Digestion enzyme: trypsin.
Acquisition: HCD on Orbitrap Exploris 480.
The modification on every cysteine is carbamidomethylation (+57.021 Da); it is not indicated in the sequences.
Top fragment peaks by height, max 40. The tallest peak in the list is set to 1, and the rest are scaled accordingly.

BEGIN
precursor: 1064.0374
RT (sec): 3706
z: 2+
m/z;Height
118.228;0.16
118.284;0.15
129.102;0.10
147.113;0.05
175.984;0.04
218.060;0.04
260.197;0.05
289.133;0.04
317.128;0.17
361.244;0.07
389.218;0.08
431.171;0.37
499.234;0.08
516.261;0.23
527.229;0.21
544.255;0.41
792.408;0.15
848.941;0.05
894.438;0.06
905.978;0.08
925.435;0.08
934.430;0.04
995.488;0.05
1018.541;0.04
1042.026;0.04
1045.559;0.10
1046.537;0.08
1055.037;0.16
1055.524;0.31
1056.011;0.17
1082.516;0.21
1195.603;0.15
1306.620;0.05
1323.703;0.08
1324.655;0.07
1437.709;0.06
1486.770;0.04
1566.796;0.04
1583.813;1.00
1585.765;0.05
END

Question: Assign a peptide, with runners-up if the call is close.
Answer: CGVNIPYKISTSTNCATIK, firm, 99%

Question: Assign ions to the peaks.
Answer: 129.102 [y1-18], 147.113 [y1], 218.060 [b2], 260.197 [y2], 289.133 [a3], 317.128 [b3], 361.244 [y3], 389.218 [PYK internal], 431.171 [b4], 516.261 [a5], 527.229 [b5-17], 544.255 [b5], 792.408 [y14^2], 848.941 [y15^2], 894.438 [y8], 905.978 [y16^2], 925.435 [b17-18^2], 934.430 [b17^2], 995.488 [y9], 1045.559 [b9], 1055.037 [parent-18^2], 1055.524 [parent-17^2], 1082.516 [y10], 1195.603 [y11], 1323.703 [y12], 1486.770 [y13], 1566.796 [y14-17], 1583.813 [y14]

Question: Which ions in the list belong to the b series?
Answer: b2, b3, b4, b5, b9 and b17.

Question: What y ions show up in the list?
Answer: y1, y2, y3, y8, y9, y10, y11, y12, y13, y14, y15 and y16.

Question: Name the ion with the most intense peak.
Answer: Ion: y14. m/z: 1583.813. Corresponds to the last 14 residues (PYKISTSTNCATIK), charge 1+.

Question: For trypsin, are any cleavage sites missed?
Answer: The sequence shows 1: after K8.